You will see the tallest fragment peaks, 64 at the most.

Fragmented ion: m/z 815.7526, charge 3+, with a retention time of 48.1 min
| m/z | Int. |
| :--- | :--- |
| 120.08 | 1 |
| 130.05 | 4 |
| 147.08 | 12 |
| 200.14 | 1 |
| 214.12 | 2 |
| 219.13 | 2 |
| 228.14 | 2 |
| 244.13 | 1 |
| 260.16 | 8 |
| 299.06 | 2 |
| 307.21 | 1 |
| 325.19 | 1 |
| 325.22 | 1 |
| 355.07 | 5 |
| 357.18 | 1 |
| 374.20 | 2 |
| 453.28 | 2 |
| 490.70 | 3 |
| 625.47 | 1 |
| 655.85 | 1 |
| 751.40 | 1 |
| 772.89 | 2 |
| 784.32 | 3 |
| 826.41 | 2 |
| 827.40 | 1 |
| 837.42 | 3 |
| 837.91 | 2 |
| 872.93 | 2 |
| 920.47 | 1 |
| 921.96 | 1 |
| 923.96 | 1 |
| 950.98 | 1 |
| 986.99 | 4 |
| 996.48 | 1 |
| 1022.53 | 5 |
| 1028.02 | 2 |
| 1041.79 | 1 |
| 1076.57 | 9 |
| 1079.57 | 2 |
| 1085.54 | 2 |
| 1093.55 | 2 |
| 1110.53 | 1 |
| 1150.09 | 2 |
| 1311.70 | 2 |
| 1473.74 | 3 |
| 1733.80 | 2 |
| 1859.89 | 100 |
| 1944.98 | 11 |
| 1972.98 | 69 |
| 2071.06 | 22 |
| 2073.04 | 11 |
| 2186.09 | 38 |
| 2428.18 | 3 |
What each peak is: 147.08 is y1, 260.16 is y2, 374.20 is y3, 325.22 is b3, 453.28 is b4, 1076.57 is b11, 655.85 is b13²⁺, 1473.74 is b14, 772.89 is b15²⁺, 837.42 is b16²⁺, 872.93 is b17²⁺, 1859.89 is b18, 1972.98 is b19, 986.99 is b19²⁺, 2186.09 is b21, 1093.55 is b21²⁺, 1150.09 is b22²⁺, 130.05 is y1-NH3, 357.18 is y3-NH3, 307.21 is b3-H2O, 1028.02 is b20-NH3²⁺, 1944.98 is a19, 200.14 is int VQ-CO, 214.12 is int VN, 228.14 is int VQ, 325.19 is int PVQ
Possible peptides:
1) KPVQPSGPEGVPHYAEADIVNLQ, confident
Theoretical neutral mass: 2444.2336 Da | Explained intensity: 78% | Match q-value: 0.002 | Species: Homo sapiens | Neutral mass: 2444.236 Da

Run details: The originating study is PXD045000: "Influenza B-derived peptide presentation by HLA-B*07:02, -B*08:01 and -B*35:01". The material is from Homo sapiens. Sample conditions: strain: C1R.B*07:02; material: B-lymphoblastoid cells; genotype: transfected with HLA-B*07:02; treatment: uninfected; extract: HLA class I peptides immunopurified with W6/32 antibody; fraction: pool 9. Data were acquired on peptides that had not been treated with a protease. Run on Q Exactive.